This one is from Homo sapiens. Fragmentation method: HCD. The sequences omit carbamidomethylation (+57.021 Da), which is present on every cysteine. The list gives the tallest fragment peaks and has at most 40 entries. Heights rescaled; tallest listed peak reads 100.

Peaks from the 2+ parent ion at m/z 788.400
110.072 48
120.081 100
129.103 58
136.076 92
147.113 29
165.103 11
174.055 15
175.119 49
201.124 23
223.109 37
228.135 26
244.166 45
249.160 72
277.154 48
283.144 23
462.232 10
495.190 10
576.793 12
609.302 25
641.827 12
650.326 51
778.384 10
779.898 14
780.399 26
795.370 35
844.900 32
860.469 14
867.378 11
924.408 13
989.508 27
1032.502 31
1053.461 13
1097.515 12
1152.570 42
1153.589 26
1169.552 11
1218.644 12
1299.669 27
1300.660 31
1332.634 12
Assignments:
* 120.081 = immonium F
* 129.103 = y1-H2O
* 136.076 = immonium Y
* 147.113 = y1
* 244.166 = y2
* 249.160 = a2
* 277.154 = b2
* 576.793 = y9 2+
* 650.326 = y10 2+
* 779.898 = prec-NH3 2+
* 780.399 = prec-NH3 2+ isotope
* 860.469 = y7
* 989.508 = y8
* 1152.570 = y9
* 1332.634 = b10
Peptide call: YLFYEDMKKNPK
Est. probability: 0.99
Alternatives: none in contention
Modified residues: none
Chemical formula: C74H110N16O20S
Theoretical neutral mass: 1574.7803 Da
Backbone bonds with an ion: 6 of 11
Protein match: Sulfotransferase 1C4 (SULT1C4, O75897)
Protein positions: 197-208
Organism: Homo sapiens
Measured neutral mass: 1574.785 Da
Order not shown by the fragments: Y1-L2, D6-N10